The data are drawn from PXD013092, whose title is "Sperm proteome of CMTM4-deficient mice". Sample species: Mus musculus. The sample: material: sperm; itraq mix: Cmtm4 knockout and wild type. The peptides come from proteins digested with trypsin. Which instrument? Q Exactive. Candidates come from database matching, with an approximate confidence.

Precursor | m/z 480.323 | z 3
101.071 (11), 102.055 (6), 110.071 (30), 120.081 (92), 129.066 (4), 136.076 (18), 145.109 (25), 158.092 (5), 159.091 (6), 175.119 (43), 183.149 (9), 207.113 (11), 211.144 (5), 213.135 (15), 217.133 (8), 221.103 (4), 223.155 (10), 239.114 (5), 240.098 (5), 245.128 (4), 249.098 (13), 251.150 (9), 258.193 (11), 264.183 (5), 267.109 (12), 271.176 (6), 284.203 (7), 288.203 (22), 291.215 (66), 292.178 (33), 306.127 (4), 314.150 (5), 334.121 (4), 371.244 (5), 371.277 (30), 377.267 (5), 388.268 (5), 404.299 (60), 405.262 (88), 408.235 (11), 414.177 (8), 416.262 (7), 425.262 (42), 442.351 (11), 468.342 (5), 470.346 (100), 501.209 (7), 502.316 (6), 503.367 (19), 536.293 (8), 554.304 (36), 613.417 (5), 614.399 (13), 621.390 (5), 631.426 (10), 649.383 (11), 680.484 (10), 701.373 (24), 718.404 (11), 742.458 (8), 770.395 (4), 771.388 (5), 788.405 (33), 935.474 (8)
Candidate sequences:
1. (itraq4)-ILVPIQQVLK(itraq4) (confident, 99%)
Modifications: an iTRAQ 4-plex tag on the N-terminus and an iTRAQ 4-plex tag on K10; Calculated mass: 1437.9527 Da; Matched intensity: 34%; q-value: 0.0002; From protein: Heat shock 70 kDa protein 13 (Hspa13, Q8BM72); Protein positions: 381-390; Taxon: Mus musculus; Measured neutral mass: 1437.947 Da
Explained peaks: {"470.346": "b3", "291.215": "y1", "404.299": "y2", "371.277": "b2", "145.109": "cleaved tag", "503.367": "y3", "614.399": "y4-NH3", "442.351": "a3", "258.193": "b1", "101.071": "immonium Q", "680.484": "b5", "631.426": "y4", "742.458": "y5-NH3", "613.417": "y4-H2O"}